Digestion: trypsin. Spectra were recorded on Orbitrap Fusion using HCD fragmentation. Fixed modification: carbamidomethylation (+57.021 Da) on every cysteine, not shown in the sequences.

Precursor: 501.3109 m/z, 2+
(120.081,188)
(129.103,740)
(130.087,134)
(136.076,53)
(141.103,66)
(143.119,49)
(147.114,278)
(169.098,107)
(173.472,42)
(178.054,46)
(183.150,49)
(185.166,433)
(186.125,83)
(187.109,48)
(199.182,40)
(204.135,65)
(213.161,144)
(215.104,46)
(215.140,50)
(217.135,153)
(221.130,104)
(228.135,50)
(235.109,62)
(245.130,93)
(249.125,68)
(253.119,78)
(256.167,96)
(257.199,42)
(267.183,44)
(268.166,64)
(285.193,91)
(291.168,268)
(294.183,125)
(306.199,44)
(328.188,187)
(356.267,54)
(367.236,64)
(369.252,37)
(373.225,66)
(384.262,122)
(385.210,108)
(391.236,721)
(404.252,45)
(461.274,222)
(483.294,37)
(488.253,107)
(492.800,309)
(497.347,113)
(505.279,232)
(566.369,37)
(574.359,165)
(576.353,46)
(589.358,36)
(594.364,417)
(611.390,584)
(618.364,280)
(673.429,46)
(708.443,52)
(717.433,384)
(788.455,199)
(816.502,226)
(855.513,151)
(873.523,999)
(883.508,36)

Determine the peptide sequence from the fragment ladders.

The 2+ precursor ion, m/z 501.3109, has neutral mass 1000.607 Da.

y ladder (C-terminus first), start = water + proton (19.018):
y1 147.114: +128.096 = K
y2 294.183: +147.069 = F
y3 391.236: +97.053 = P
y4 505.279: +114.043 = N
y5 618.364: +113.085 = L/I
y6 717.433: +99.069 = V
y7 816.502: +99.069 = V
y8 873.523: +57.021 = G
Difference between MH+ and the last y ion: 128.09 = K

b series | from N-terminus | start H+ (1.007):
b2 186.125: +185.118 = a gap that could be G + K
b3 285.193: +99.068 = V
b4 384.262: +99.069 = V
b5 497.347: +113.085 = L/I
b6 611.390: +114.043 = N
b7 708.443: +97.053 = P
b8 855.513: +147.070 = F
Between the last b ion and the whole peptide (MH+ - H2O): 128.09 = K

We match the spectrum to KGVVLNPFK, calculated mass 1000.607 Da. The steps do not tell L from I, so the letters chosen there are not shown by the ladders.

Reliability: 0.99
Fragment matches:
873.52 y8
129.10 y1-H2O
391.24 y3
611.39 b6
185.17 internal-VL-CO
594.36 b6-NH3
717.43 y6
492.80 prec-NH3²⁺
618.36 y5
147.11 y1
505.28 y4
816.50 y7
120.08 imm. F
217.14 internal-PF-CO
855.51 b8
213.16 internal-VL
130.09 y1-NH3
294.18 y2
384.26 b4
497.35 b5
488.25 y4-NH3
169.10 b2-NH3
256.17 internal-GVV
245.13 internal-PF
285.19 b3
186.13 b2
373.23 y3-H2O
367.24 b4-NH3
268.17 b3-NH3
356.27 a4
708.44 b7
228.14 internal-LN
306.20 b6²⁺
267.18 b3-H2O
257.20 a3
369.25 internal-GVVL